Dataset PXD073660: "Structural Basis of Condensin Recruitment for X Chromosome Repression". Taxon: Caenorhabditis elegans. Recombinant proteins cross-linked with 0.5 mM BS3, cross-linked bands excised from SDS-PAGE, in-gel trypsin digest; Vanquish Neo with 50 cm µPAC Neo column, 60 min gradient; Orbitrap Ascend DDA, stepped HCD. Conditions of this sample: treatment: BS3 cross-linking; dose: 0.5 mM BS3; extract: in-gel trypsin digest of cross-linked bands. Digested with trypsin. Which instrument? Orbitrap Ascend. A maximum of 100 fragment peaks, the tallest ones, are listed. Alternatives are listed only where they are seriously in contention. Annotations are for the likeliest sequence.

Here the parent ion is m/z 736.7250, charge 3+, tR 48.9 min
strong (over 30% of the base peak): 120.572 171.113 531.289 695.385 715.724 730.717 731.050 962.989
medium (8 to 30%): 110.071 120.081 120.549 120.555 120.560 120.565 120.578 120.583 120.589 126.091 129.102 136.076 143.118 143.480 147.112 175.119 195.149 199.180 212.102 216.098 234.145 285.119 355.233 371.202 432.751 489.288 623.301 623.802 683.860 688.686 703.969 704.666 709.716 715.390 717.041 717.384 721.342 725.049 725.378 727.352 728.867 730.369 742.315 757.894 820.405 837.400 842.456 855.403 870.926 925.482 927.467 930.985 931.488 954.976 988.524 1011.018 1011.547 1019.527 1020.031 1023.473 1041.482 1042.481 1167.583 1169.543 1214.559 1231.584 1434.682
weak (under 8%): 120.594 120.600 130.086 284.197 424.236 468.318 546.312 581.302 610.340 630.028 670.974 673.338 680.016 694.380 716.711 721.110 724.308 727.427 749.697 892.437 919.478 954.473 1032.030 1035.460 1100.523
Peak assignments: 147.112 is y1 +K; 234.145 is y2 +S; 371.202 is y3 +H; 695.385 is y6 +PNI; 842.456 is y7 +F; 1231.584 is y10 +NQM(ox); 820.405 is y14^2+; 870.926 is y15^2+ +T; 927.467 is y16^2+ +L; 962.989 is y17^2+ +A; 1019.527 is y18^2+ +L; 171.113 is b1 +(ac)-K; 284.197 is b2 +L; 355.233 is b3 +A; 468.318 is b4 +L; 727.427 is b7 +TAS; 432.751 is b8^2+ +H; 489.288 is b9^2+ +I; 546.312 is b10^2+ +N; 610.340 is b11^2+ +Q; 683.860 is b12^2+ +M(ox); 919.478 is b16^2+; 129.102 is y1-H2O; 130.086 is y1-NH3; 581.302 is y5-NH3; 925.482 is y8-CH4SO; 1100.523 is y9-NH3; 1167.583 is y10-CH4SO; 1214.559 is y10-NH3; 930.985 is y17-CH4SO^2+; 954.473 is y17-NH3^2+; 1011.018 is y18-NH3^2+; 424.236 is b8-NH3^2+; 143.118 is a1; 715.390 is precursor-CH4SO^3+; 730.717 is precursor-H2O^3+; 731.050 is precursor-NH3^3+; 110.071 is imm(H); 120.081 is imm(F); 715.724 is precursor-CH4SO^3+ isotope; 931.488 is y17-CH4SO^2+ isotope; 954.976 is y17-NH3^2+ isotope; 1020.031 is y18^2+ isotope
Proposed peptide: (ac)-KLALTASHINQM(ox)FPNIHSK
Probability: 50%
Alternative assignments: K(ac)LALTASHINQM(ox)FPNIHSK (prob. 40%)
Positional isomers that this scan does not fully resolve.
From protein: Condensin complex subunit dpy-26 (dpy-26, G5EGE9)